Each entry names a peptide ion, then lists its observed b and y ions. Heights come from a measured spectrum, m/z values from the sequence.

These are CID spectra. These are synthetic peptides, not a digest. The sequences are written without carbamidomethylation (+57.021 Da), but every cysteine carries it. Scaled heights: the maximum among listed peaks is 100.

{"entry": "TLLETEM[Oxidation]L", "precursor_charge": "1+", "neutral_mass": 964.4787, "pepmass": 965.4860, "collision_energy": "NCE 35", "mz_values": [751.354,834.391,687.356,509.228,638.270,558.313,279.137,408.180,457.266,864.438,328.223], "intensity_values": [100,92,81,49,43,21,16,14,14,5,3], "annotation": ["y6","b7","b6","y4","y5","b5","y2","y3","b4","y7","b3"]}

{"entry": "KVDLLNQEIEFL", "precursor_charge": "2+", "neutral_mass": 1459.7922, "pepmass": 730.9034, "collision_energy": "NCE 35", "mz_values": [665.356,1182.636,1053.594,279.170,569.366,591.822,892.441,940.510,811.467,408.213,683.409,650.340,521.297,778.398,456.282,1005.525,343.198,1118.609,342.208,470.759,527.301,1233.636,1329.705,1332.705], "intensity_values": [100,73,42,32,24,22,16,11,9,8,8,7,6,6,5,4,3,3,2,2,2,2,2,2], "annotation": ["b11^2","b10","b9","y2","b5","b10^2","y7","b8","b7","y3","b6","y5","y4","y6","b4","y8","b3","y9","b6^2","b8^2","b9^2","y10","b11","y11"]}

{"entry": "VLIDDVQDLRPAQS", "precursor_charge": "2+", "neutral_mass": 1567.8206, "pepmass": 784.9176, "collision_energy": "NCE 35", "mz_values": [1167.637,402.198,558.299,732.396,1011.536,671.383,914.469,898.452,678.841,1243.591,655.366,1013.537,1128.564,556.298,1335.727,1356.675,441.271,668.367,234.108], "intensity_values": [100,45,42,23,18,16,16,11,7,7,5,5,4,3,3,3,2,2,1], "annotation": ["b10","y4","y5","b13^2","b9","y6","y8","b8","y12^2","y11","b6","y9","y10","b5","b12","y12","b4","b12^2","y2"]}

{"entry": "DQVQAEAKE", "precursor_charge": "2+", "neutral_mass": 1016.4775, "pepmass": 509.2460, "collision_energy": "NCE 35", "mz_values": [774.399,742.337,244.093,675.331,870.432,435.719,547.272,343.161,671.299,347.193,276.155,471.220,542.257,476.235,148.060,451.733,387.703], "intensity_values": [100,82,76,75,59,48,48,41,35,34,30,23,22,19,10,6,3], "annotation": ["y7","b7","b2","y6","b8","b8^2","y5","b3","b6","y3","y2","b4","b5","y4","y1","y8^2","y7^2"]}

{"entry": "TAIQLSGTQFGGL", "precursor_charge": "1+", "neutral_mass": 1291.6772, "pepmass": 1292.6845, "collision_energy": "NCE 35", "mz_values": [1047.547,1161.590,1104.568,1007.516,900.479,879.457,766.373,1120.600,772.420,679.341,521.272,671.372,614.351,527.319,622.320,1191.637,414.235], "intensity_values": [100,87,38,37,36,35,33,27,19,14,8,7,5,4,3,3,2], "annotation": ["b10","b12","b11","y10","b9","y9","y8","y11","b8","y7","y5","b7","b6","b5","y6","y12","b4"]}

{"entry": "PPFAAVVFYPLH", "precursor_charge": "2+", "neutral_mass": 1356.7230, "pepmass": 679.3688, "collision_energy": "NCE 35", "mz_values": [992.524,1202.661,366.214,829.461,583.324,775.414,630.842,529.277,484.255,874.482,413.218,945.519,1016.556,342.181,1163.625,682.392,269.161,1089.577,1260.678,437.745,582.316], "intensity_values": [100,87,61,50,49,37,27,24,23,21,16,12,12,10,8,7,6,5,4,1,1], "annotation": ["b9","b11","y3","b8","b6","y6","y11^2","y4","b5","y7","b4","y8","y9","b3","y10","b7","y2","b10","y11","y7^2","y10^2"]}

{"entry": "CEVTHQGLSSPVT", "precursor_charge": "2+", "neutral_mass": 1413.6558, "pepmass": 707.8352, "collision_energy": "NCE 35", "mz_values": [648.306,1099.484,925.420,316.187,1012.452,403.219,598.772,490.197,755.314,1026.521,550.245,1125.590,627.255,660.356,812.336,389.149,788.415,290.081,603.335,563.299,627.820], "intensity_values": [100,64,47,32,25,14,14,9,7,7,6,6,5,5,5,4,4,3,3,1,1], "annotation": ["b12^2","b10","b8","y3","b9","y4","b11^2","b4","b6","y10","b10^2","y11","b5","y7","b7","b3","y8","b2","y6","y11^2","y12^2"]}

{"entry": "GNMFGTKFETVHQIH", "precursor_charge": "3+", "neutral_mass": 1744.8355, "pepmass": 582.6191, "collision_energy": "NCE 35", "mz_values": [648.838,722.373,787.893,795.890,534.278,739.348,303.112,675.319,734.394,267.643,620.328,505.756,557.255,633.347,506.731,569.804,367.701,172.072,269.161,1010.505,1012.456,317.177,397.219,507.202,736.345,863.437,432.222,450.181,606.790,608.250,1113.503,1212.572,368.676,844.914,883.413], "intensity_values": [100,66,55,37,26,14,10,9,9,8,8,7,7,7,6,6,5,4,4,4,4,3,3,3,3,3,2,2,2,2,2,2,1,1,1], "annotation": ["y11^2","y12^2","y13^2","b14^2","y4","b13^2","b3","b12^2","y6","y4^2","y10^2","y8^2","b10^2","y5","b9^2","y9^2","y6^2","b2","y2","y8","b9","y5^2","y3","b5","b7","y7","y7^2","b4","b11^2","b6","b10","b11","b7^2","y14^2","b8"]}

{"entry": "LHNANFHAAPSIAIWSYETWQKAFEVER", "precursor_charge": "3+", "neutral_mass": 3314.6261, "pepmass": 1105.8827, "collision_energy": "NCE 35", "mz_values": [1310.153,1206.105,1170.587,1241.624,976.475,750.378,1383.687,1440.709,878.473,1457.765,1006.532,1533.249,905.438,1293.659,672.844,1476.227,929.942,1192.611,1422.701,679.341,834.401,1078.544,1672.797,697.342,729.386,1062.519,1219.587,1283.635,1858.876,986.484,1011.995,1392.688,1585.765,822.426,836.902,1022.002,1506.743,647.333,865.942,1155.558,1273.644,1319.153,1344.681,403.230,532.273,637.325,793.386,1122.060,1643.844,365.193,550.273,947.473,1571.265,488.741,580.783,1160.560,1730.876,436.230,439.740,453.222,537.267,711.854,1893.939,1971.960,503.769,1601.778], "intensity_values": [100,98,96,76,53,44,43,42,39,39,38,38,34,34,33,32,30,28,28,23,23,23,21,19,16,16,16,15,14,13,13,13,13,12,12,11,10,9,9,9,9,9,8,6,6,6,6,6,6,5,5,5,5,4,4,4,4,3,3,3,3,2,2,2,1,1], "annotation": ["y22^2","y20^2","y19^2","y21^2","b9","y6","y23^2","y24^2","y7","b14","y8","y26^2","b8","y10","b13^2","y25^2","y14^2","y9","y11","y5","b7","y17^2","y13","b6","b14^2","b19^2","b21^2","b22^2","y14","y15^2","b18^2","b24^2","y12","b15^2","y13^2","y16^2","b26^2","y10^2","b16^2","b20^2","b12","b23^2","b13","y3","y4","b12^2","y12^2","y18^2","b15","b3","b5","b17^2","b27^2","b9^2","b11^2","b11","b16","b4","y7^2","b8^2","b10^2","y11^2","b17","y15","y8^2","y27^2"]}

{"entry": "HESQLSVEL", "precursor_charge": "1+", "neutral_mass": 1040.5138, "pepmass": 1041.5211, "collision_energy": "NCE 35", "mz_values": [910.427,781.384,595.283,682.315,482.199,775.420,560.329,688.388,354.141], "intensity_values": [100,67,36,18,9,4,2,2,1], "annotation": ["b8","b7","b5","b6","b4","y7","y5","y6","b3"]}

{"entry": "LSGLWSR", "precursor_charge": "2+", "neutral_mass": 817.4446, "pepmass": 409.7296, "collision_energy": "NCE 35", "mz_values": [618.336,448.230,201.123,705.368,371.229,262.151,353.188,561.314,258.145,557.308,175.119,309.672], "intensity_values": [100,55,31,29,19,10,7,7,6,5,2,2], "annotation": ["y5","y3","b2","y6","b4","y2","y6^2","y4","b3","b5","y1","y5^2"]}

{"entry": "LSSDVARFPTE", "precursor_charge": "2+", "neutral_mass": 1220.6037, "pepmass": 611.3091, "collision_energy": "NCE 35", "mz_values": [720.367,537.783,876.457,502.251,493.229,729.389,649.330,346.161,1021.495,511.251,819.436,487.259,573.288,554.767,1074.558,403.182,934.463,201.123,249.108,410.222,438.732,1108.527,467.735,365.198,325.169,973.510], "intensity_values": [100,82,72,63,59,58,37,36,24,21,21,17,17,16,15,10,9,5,5,5,5,5,4,2,1,1], "annotation": ["y6","b10^2","b8","b5","y4","b7","y5","y3","y9","y9^2","y7","b9^2","b6","y10^2","b10","b4","y8","b2","y2","y7^2","b8^2","y10","y8^2","b7^2","y5^2","b9"]}

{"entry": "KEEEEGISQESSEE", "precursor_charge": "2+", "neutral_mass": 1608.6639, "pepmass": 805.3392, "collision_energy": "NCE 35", "mz_values": [815.378,731.813,795.300,1159.511,1030.469,902.410,965.406,645.273,1246.543,580.210,708.268,1333.575,1094.448,451.167,516.230,702.294,1223.491,623.775,667.291,908.384,364.135,387.187,1462.618,258.145,277.103,1352.534], "intensity_values": [100,52,51,28,27,25,23,21,18,14,14,12,11,10,8,6,6,5,5,4,3,3,3,2,2,1], "annotation": ["b7","b13^2","y7","b10","b9","b8","y9","b5","b11","y5","y6","b12","y10","y4","b4","b6","y11","b11^2","b12^2","y8","y3","b3","b13","b2","y2","y12"]}